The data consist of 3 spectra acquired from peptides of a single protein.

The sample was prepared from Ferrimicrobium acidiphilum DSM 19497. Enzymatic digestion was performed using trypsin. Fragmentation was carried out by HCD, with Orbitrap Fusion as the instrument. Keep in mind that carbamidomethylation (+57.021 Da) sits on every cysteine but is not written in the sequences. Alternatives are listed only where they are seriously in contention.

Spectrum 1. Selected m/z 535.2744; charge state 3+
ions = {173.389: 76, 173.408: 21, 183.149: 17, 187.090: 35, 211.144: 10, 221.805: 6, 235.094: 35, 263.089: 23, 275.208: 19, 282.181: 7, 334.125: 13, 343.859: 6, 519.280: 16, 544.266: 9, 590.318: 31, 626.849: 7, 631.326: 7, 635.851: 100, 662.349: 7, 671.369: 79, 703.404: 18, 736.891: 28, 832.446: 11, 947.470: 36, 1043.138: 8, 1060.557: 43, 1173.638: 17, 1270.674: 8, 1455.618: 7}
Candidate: MMAPILDEIAEDKK (high)
Identified fragments: 183.149 internal PI-CO | 211.144 internal PI | 235.094 a2 | 263.089 b2 | 275.208 y2 | 282.181 internal API | 334.125 b3 | 519.280 y4 | 544.266 b5 | 590.318 y5 | 626.849 y11-H2O(2+) | 635.851 y11(2+) | 671.369 y12(2+) | 703.404 y6 | 736.891 y13(2+) | 832.446 y7 | 947.470 y8 | 1060.557 y9 | 1173.638 y10

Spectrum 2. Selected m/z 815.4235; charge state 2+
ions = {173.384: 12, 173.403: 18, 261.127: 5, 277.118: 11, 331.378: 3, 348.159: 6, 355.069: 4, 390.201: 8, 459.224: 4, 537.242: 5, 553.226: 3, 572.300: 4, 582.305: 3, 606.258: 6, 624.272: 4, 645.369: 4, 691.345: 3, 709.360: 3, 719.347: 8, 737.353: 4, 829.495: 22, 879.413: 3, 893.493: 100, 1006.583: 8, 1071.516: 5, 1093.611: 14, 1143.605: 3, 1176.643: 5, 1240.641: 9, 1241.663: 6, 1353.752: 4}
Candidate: FEIM(+15.99)SIPTLM(+15.99)LFR (high)
Identified fragments: 261.127 internal IM(+15.99) | 277.118 b2 | 348.159 internal IM(+15.99)S | 390.201 b3 | 537.242 b4 | 582.305 y4 | 606.258 b5-H2O | 624.272 b5 | 709.360 a6 | 719.347 b6-H2O | 737.353 b6 | 829.495 y7-CH4SO | 893.493 y7 | 1006.583 y8 | 1093.611 y9 | 1176.643 y10-CH4SO | 1240.641 y10 | 1353.752 y11

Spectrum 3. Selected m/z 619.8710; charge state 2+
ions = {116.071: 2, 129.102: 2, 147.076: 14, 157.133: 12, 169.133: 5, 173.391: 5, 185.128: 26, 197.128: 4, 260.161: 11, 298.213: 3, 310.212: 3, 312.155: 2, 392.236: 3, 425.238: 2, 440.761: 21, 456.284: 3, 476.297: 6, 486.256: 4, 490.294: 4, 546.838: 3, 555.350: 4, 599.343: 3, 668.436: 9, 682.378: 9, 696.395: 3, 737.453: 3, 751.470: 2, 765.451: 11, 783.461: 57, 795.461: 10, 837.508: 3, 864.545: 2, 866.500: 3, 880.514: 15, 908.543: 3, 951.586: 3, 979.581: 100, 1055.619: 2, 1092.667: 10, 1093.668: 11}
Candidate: ALLKELDPVLAG (high)
Identified fragments: 147.076 y2 | 157.133 a2 | 169.133 internal PV-CO | 185.128 b2 | 197.128 internal PV | 260.161 y3 | 298.213 b3 | 310.212 internal PVL | 312.155 internal DPV | 392.236 b7(2+) | 425.238 internal LDPV | 440.761 b8(2+) | 456.284 y5 | 486.256 internal KELD | 490.294 b9(2+) | 546.838 b10(2+) | 555.350 b5 | 668.436 b6 | 765.451 b7-H2O | 783.461 b7 | 880.514 b8 | 951.586 a9 | 979.581 b9 | 1092.667 b10 | 1093.668 b10 isotope

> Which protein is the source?
Thioredoxin (trxA2, A0A0D8FT52).

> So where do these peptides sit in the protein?
MMAPILDEIAEDKK (38-51), FEIMSIPTLMLFR (71-83), ALLKELDPVLAG (99-110).

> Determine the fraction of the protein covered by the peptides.
The coverage comes to 39 of 110 residues, or 35%.